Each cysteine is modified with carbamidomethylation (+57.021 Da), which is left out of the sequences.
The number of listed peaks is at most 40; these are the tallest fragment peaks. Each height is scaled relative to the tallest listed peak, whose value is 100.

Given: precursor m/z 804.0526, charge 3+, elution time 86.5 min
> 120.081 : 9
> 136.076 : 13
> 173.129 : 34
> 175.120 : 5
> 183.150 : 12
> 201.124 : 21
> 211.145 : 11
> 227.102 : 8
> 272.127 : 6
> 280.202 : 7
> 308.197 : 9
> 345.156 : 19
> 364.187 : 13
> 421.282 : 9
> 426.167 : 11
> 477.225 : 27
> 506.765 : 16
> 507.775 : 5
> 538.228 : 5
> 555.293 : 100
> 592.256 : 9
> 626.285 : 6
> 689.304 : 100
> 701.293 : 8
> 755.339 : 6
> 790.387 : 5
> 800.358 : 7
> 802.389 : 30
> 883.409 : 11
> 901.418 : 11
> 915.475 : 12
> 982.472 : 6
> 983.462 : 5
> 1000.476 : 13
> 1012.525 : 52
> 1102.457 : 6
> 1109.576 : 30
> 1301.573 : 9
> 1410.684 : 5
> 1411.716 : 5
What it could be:
1. TVYFDFQVGDEPPILPDMGNR | 99%
PTMs: none
Formula: C109H160N26O34S
Calculated monoisotopic mass: 2409.1311 Da
Precursor error: +2.0 ppm
Explained intensity: 94%
Bonds covered: 13 of 20
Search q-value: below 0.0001
Taxon: Mus musculus
Measured neutral mass: 2409.136 Da
Peaks accounted for:
mz,ion
175.12,y1
477.23,y4
592.26,y5
689.30,y6
345.16,y6^2+
802.39,y7
915.48,y8
1012.53,y9
506.77,y9^2+
1109.58,y10
555.29,y10^2+
1410.68,y13
201.12,b2
364.19,b3
626.29,b5
901.42,b7
1000.48,b8
1301.57,b11
755.34,b6-H2O
883.41,b7-H2O
982.47,b8-H2O
983.46,b8-NH3
173.13,a2
183.15,int PI-CO
211.15,int PI
227.10,int EP
272.13,int VGD
308.20,int PPI
421.28,int PPIL
426.17,int YFD
538.23,int FDFQ
120.08,immonium F
136.08,immonium Y

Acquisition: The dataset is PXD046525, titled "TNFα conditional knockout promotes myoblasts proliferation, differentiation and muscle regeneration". The sample comes from Mus musculus. Conditions of this sample: material: primary myoblasts; genotype: floxed control (Tnf flox); time: 2 days differentiation; extract: nuclear protein fraction. The digesting enzyme was trypsin. Fragmentation: HCD; instrument: Orbitrap Exploris 480.